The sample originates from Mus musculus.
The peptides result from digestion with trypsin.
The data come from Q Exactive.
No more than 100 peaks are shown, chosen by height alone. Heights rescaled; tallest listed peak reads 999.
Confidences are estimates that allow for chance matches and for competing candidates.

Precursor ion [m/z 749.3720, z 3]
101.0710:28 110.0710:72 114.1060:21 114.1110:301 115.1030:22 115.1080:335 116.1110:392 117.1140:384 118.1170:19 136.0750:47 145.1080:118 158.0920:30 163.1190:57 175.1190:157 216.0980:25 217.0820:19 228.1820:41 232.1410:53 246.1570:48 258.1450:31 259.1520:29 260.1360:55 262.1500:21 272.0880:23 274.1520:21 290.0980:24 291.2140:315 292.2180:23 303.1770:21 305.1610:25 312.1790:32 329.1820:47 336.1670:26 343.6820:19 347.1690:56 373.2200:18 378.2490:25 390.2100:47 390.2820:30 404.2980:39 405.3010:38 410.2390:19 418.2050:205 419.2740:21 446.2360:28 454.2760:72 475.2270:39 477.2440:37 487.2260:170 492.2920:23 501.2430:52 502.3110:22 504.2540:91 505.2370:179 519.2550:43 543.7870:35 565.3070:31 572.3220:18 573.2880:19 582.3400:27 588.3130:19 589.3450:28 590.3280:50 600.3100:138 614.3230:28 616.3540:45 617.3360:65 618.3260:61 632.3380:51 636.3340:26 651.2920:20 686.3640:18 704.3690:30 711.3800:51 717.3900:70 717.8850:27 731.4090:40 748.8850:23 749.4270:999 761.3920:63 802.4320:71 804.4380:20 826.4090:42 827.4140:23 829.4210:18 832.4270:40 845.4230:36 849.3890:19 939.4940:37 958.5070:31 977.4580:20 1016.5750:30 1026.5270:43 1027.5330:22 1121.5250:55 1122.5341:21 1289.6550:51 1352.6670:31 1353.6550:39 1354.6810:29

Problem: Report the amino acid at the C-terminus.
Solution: Lysine (K).

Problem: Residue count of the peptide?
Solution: Peptide length = 19 residues.

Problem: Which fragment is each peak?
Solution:
- 291.2140: y1 +K(+144.10)
- 454.2760: y2 +Y
- 582.3400: y3 +Q
- 711.3800: y4 +E
- 826.4090: y5 +D
- 939.4940: y6 +L
- 1026.5270: y7 +S
- 246.1570: b1 +(+144.10)-T
- 303.1770: b2 +G
- 390.2100: b3 +S
- 504.2540: b4 +N
- 617.3360: b5 +I
- 704.3690: b6 +S
- 761.3920: b7 +G
- 832.4270: b8 +A
- 1121.5250: b11 +SSD
- 565.3070: y3-NH3
- 487.2260: b4-NH3
- 600.3100: b5-NH3
- 686.3640: b6-H2O
- 589.3450: a5
- 804.4380: a8
- 216.0980: int. SGA
- 258.1450: int. ISG
- 272.0880: int. SSD-H2O
- 290.0980: int. SSD
- 329.1820: int. ISGA
- 101.0710: imm(Q)
- 136.0750: imm(Y)
- 145.1080: tag ion
- 114.1060: reporter
- 114.1110: reporter
- 115.1030: reporter
- 115.1080: reporter
- 116.1110: reporter
- 117.1140: reporter
- 118.1170: reporter iso1
- 292.2180: y1 iso1
- 827.4140: y5 iso1
- 1027.5330: y7 iso1
- 1122.5341: b11 iso1

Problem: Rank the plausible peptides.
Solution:
1. (+144.10)-TGSNISGASSDVSLDEQYK(+144.10), high